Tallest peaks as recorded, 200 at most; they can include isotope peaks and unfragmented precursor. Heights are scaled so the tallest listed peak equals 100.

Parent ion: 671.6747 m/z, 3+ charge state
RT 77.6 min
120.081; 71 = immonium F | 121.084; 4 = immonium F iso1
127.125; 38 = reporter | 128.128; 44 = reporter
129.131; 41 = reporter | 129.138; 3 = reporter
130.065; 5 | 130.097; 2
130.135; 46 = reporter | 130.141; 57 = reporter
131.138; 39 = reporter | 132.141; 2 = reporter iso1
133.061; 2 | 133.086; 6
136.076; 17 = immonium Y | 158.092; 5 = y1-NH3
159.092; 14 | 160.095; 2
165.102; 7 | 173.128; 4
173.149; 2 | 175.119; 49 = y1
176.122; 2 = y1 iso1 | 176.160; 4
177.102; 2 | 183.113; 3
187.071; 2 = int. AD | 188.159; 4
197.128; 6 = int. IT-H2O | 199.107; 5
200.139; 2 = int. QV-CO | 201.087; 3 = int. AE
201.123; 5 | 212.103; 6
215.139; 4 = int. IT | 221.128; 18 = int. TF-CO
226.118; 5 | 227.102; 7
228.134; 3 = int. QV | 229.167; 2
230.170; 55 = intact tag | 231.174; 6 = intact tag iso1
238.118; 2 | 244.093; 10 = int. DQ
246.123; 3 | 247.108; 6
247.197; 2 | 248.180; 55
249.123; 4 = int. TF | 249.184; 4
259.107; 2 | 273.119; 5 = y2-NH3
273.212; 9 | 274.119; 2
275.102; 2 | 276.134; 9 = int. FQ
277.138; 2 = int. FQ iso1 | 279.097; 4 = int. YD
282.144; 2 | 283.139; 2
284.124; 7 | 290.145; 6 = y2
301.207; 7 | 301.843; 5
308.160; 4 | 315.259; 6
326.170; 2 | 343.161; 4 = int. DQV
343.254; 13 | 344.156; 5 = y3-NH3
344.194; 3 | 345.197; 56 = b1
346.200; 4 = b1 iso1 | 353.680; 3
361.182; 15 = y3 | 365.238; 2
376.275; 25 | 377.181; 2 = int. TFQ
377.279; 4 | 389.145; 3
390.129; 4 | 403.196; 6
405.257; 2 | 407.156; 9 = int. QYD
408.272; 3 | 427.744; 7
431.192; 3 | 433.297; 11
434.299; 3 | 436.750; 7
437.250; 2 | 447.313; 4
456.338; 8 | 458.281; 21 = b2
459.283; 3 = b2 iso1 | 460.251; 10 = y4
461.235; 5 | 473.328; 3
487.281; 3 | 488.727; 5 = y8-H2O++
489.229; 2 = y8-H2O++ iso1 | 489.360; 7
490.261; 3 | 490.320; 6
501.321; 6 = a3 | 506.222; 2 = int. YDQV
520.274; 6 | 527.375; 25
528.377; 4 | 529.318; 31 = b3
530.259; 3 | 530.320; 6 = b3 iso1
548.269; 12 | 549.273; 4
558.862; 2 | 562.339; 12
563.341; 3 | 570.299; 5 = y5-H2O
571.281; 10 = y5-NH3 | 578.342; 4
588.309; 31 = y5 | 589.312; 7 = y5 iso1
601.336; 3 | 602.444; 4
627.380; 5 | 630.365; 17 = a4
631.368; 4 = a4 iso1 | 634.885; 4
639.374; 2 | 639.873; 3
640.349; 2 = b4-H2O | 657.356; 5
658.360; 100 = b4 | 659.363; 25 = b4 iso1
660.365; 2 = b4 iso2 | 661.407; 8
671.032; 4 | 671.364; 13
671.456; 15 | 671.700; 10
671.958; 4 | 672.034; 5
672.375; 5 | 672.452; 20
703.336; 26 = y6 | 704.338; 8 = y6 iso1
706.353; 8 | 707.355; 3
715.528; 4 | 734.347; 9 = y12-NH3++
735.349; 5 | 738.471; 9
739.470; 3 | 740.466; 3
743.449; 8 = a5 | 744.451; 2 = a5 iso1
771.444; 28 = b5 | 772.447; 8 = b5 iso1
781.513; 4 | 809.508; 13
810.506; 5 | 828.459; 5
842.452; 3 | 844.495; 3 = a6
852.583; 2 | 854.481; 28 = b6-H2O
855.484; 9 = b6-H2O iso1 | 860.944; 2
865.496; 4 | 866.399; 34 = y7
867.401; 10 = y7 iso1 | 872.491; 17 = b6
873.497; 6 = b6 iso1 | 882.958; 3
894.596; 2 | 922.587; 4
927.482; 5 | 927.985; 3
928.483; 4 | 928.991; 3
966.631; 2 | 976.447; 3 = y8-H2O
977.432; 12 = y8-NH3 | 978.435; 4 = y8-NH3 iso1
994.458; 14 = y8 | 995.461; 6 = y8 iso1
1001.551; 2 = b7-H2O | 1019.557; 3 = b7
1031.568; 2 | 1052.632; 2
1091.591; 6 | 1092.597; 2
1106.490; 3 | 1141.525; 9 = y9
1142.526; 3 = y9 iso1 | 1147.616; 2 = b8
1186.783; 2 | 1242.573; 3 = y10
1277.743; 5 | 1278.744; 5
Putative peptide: [TMT6plex]-N[Deamidated]LAEITFQYDQVADR (0.99)
Mods: a TMT 6/10/11-plex tag on the N-terminus and deamidation on N1
Theoretical neutral mass: 2012.0054 Da
Precursor mass error: -1.5 ppm
Matched intensity: 65%
Bond coverage: 14 of 14
Residues whose order the peaks leave open: none

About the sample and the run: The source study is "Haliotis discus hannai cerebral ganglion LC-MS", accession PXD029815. Species of origin: Haliotis discus hannai. The sample: run type: fraction series; material: cerebral ganglion; time of day: 00:00 (group D) and 12:00 (group L) mixed in TMT set. Peptides were generated by digestion with trypsin. Note that the data were acquired on LTQ FT with HCD fragmentation.